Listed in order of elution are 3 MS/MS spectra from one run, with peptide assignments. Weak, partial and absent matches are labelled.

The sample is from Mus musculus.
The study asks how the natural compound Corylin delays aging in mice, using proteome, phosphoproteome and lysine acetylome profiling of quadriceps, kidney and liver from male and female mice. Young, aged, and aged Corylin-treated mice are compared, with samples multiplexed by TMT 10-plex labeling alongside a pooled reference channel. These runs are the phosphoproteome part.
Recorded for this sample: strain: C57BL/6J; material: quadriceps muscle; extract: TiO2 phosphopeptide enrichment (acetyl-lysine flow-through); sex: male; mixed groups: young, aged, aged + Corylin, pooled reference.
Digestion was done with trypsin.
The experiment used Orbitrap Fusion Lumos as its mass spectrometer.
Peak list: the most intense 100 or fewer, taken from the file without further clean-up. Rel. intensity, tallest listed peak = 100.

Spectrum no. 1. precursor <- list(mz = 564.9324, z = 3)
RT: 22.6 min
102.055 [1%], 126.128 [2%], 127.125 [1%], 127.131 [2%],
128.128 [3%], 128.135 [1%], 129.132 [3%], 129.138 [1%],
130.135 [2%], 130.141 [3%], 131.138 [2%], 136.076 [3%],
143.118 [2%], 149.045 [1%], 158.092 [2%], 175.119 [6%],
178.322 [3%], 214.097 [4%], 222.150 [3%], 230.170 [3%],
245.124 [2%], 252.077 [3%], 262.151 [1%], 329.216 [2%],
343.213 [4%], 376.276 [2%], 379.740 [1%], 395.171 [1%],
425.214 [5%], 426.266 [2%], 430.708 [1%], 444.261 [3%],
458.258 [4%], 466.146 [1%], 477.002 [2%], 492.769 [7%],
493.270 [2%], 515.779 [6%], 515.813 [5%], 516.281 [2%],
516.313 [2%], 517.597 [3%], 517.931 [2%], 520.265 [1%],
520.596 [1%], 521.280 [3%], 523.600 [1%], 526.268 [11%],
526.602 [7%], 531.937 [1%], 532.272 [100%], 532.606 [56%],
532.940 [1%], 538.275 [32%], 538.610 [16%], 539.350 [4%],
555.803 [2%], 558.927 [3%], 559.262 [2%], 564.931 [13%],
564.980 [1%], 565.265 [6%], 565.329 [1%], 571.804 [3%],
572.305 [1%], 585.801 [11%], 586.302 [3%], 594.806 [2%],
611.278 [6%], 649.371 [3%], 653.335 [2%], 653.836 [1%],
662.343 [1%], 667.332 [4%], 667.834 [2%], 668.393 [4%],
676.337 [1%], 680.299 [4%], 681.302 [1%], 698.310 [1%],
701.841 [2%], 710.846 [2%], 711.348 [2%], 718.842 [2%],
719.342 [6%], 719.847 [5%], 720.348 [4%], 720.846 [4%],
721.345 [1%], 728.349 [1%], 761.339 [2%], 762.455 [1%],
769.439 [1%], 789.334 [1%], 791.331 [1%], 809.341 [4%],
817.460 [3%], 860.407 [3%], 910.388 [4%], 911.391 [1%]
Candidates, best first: {"[+229.1629]-GRLQ[+0.9840]T[+79.9663]ESGEYSR": "90%"}
PTMs: a TMT 6/10/11-plex tag on the N-terminus, deamidation on Q4 and phosphorylation on T5
Order not shown by the fragments: G1-R2, L3-Q4, T5-E6, G8-E9
Peaks accounted for:
- parent-98(3+), 532.27
- parent-98(3+) iso1, 532.61
- parent(3+), 564.93
- b9-98(2+), 585.80
- b7-98(2+), 492.77
- parent(3+) iso1, 565.27
- y5, 611.28
- y1, 175.12
- y3, 425.21
- b4(2+), 343.21
- y6-18, 680.30
- b10-98(2+), 667.33
- y8-98, 910.39
- b3-17, 539.35
- y7-18, 809.34
- b4-17, 668.39
- reporter ion, 128.13
- intact tag, 230.17
- Y immonium, 136.08
- reporter ion, 130.14
- b9-98(2+) iso1, 586.30
- parent-18(3+), 558.93
- b2(2+), 222.15
- reporter ion, 129.13
- b8-98(2+), 521.28
- b11-98(2+), 710.85
- reporter ion, 131.14
- b7-98(2+) iso1, 493.27
- b10-98(2+) iso1, 667.83
- reporter ion, 130.14
- reporter ion, 127.13
- y1-17, 158.09
- b2-17, 426.27
- y2-17, 245.12
- reporter ion, 126.13
- b11-98(2+) iso1, 711.35
- parent-18(3+) iso1, 559.26
- reporter ion, 129.14
- reporter ion, 128.14
- y6, 698.31
- E immonium, 102.06
- y2, 262.15
- y6-18 iso1, 681.30
- y8-98 iso1, 911.39
- reporter ion, 127.13
- parent-98(3+) iso2, 532.94

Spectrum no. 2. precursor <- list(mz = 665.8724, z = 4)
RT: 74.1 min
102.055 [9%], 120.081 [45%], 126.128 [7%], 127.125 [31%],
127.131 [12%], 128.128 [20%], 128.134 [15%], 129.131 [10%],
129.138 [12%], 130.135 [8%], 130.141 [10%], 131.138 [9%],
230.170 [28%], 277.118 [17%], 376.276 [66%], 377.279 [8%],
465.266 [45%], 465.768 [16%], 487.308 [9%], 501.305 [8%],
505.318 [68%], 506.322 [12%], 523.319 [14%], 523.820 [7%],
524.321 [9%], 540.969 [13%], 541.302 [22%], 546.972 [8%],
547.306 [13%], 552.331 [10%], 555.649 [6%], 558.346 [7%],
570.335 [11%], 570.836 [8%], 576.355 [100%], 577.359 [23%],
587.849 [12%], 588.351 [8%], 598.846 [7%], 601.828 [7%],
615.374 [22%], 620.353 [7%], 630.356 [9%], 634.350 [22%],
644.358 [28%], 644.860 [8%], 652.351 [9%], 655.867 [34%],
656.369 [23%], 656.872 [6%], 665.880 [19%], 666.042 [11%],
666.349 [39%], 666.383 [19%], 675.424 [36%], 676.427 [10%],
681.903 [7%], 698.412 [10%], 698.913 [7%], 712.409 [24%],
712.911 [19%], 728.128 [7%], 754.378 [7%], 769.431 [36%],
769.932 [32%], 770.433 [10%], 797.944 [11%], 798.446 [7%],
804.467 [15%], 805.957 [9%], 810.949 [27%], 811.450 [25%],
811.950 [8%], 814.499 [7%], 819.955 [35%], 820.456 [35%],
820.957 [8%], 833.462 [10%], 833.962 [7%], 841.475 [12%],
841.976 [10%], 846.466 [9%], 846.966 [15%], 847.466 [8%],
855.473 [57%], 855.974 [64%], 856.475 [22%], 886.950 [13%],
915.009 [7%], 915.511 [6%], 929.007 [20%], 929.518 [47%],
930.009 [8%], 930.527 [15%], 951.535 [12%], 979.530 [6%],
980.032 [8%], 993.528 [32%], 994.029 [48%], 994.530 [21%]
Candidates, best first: {"[+229.1629]-LRK[+72.0211]DDPIGNLNTAFEVAEK[+229.1629]": "70%"}
Peaks accounted for:
- y3, 576.36
- y2, 505.32
- y1, 376.28
- b13(2+) iso1, 855.97
- b13(2+), 855.47
- b15(2+) iso1, 994.03
- b5, 929.52
- b5(2+), 465.27
- F immonium, 120.08
- b11(2+), 769.43
- y4, 675.42
- b12(2+), 819.96
- b12(2+) iso1, 820.46
- b9(2+), 655.87
- b11(2+) iso1, 769.93
- b15(2+), 993.53
- reporter ion, 127.13
- intact tag, 230.17
- b12-18(2+), 810.95
- b12-18(2+) iso1, 811.45
- b10(2+), 712.41
- y3 iso1, 577.36
- b9(2+) iso1, 656.37
- b13(2+) iso2, 856.48
- b15(2+) iso2, 994.53
- reporter ion, 128.13
- b14(2+), 929.01
- b10(2+) iso1, 712.91
- int(FE), 277.12
- b5(2+) iso1, 465.77
- b5 iso1, 930.53
- b13-17(2+), 846.97
- reporter ion, 128.13
- y5, 804.47
- b12(3+) iso1, 547.31
- y6, 951.54
- y2 iso1, 506.32
- reporter ion, 127.13
- reporter ion, 129.14
- b7(2+), 570.34
- y4 iso1, 676.43
- b11(2+) iso2, 770.43
- reporter ion, 129.13
- reporter ion, 130.14
- b13-18(2+), 846.47
- y2-18, 487.31
- E immonium, 102.06
- reporter ion, 131.14
- b12(2+) iso2, 820.96
- y1 iso1, 377.28
- b13-17(2+) iso1, 847.47
- b12(3+), 546.97
- b7(2+) iso1, 570.84
- b12-18(2+) iso2, 811.95
- reporter ion, 130.14
- y3-18, 558.35
- reporter ion, 126.13
- b8(2+), 598.85
- b4, 814.50
- b9(2+) iso2, 656.87

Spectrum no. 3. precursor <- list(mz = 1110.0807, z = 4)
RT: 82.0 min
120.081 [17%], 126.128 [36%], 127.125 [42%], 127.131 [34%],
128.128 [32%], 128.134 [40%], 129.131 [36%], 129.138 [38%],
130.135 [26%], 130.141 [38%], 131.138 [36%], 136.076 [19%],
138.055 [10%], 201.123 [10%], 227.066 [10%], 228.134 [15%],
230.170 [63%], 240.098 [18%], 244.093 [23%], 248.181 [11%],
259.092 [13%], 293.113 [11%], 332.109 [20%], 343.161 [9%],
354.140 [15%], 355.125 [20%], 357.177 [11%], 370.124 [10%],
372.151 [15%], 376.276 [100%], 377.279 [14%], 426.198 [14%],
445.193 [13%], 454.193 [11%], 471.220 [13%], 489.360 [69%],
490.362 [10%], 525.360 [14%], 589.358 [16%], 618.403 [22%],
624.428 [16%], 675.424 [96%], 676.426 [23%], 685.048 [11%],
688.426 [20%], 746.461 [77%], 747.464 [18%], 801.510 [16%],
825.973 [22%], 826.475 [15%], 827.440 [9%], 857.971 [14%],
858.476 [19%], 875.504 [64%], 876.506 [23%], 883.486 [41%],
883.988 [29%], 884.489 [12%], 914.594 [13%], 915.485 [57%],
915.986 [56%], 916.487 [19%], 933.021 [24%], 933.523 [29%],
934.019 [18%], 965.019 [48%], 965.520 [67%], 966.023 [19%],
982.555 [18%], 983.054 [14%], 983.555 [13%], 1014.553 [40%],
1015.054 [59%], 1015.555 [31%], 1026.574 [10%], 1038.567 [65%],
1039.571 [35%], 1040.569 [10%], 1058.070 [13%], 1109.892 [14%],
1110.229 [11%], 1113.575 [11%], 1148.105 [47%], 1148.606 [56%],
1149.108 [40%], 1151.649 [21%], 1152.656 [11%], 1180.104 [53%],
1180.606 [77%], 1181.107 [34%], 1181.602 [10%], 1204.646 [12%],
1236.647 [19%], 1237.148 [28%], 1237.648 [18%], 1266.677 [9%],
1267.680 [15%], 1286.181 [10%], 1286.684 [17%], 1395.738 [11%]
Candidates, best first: {"[+229.1629]-M[+15.9949]LVVLLQGTRENDDVVSEDLVQQDVQDLYEAGELK[+229.1629] selected as M+2": "85%", "[+229.1629]-M[+15.9949]LVVLLQGTRENDDVVSEDLVQ[+0.9840]QDVQDLYEAGELK[+229.1629] selected as M+1": "10%"}
A deamidated peptide is hard to tell from a heavier isotope of the unmodified one.
PTMs: a TMT 6/10/11-plex tag on the N-terminus, oxidation on M1 and a TMT 6/10/11-plex tag on K35
Order not shown by the fragments: M1-V3, Q7-D13, E18-D19, Q22-Q26
Peaks accounted for under the best match:
- y1, 376.28
- y4, 675.42
- y5, 746.46
- b19(2+) iso1, 1180.61
- y2, 489.36
- b15(2+) iso1, 965.52
- y7, 1038.57
- y6, 875.50
- intact tag, 230.17
- b16(2+) iso1, 1015.05
- b14(2+), 915.49
- b14(2+) iso1, 915.99
- b19(2+), 1180.10
- b15(2+), 965.02
- reporter ion, 127.13
- reporter ion, 128.13
- b16(2+), 1014.55
- reporter ion, 130.14
- reporter ion, 129.14
- reporter ion, 131.14
- reporter ion, 126.13
- reporter ion, 129.13
- y7 iso1, 1039.57
- reporter ion, 127.13
- b19(2+) iso2, 1181.11
- reporter ion, 128.13
- b16(2+) iso2, 1015.56
- b20(2+) iso1, 1237.15
- reporter ion, 130.14
- y4 iso1, 676.43
- y6 iso1, 876.51
- int(EN), 244.09
- y3, 618.40
- y8, 1151.65
- b4, 688.43
- int(SED), 332.11
- b14(2+) iso2, 916.49
- b15(2+) iso2, 966.02
- b20(2+), 1236.65
- Y immonium, 136.08
- y6-17, 858.48
- b20(2+) iso2, 1237.65
- y5 iso1, 747.46
- b21(2+) iso1, 1286.68
- b5, 801.51
- b4-64, 624.43
- b3, 589.36
- int(QQD), 372.15
- int(VQ), 228.13
- y9 iso1, 1267.68
- b13(2+), 857.97
- b3-64, 525.36
- y1 iso1, 377.28
- int(VQQD), 471.22
- int(SEDL), 445.19
- b17(2+), 1058.07
- b6, 914.59
- int(YE), 293.11
- int(QDL), 357.18
- b18-18(2+), 1113.58
- y8 iso1, 1152.66
- y7 iso2, 1040.57
- b21(2+), 1286.18
- y2 iso1, 490.36
- b19(2+) iso3, 1181.60
- int(QDV), 343.16
- y9, 1266.68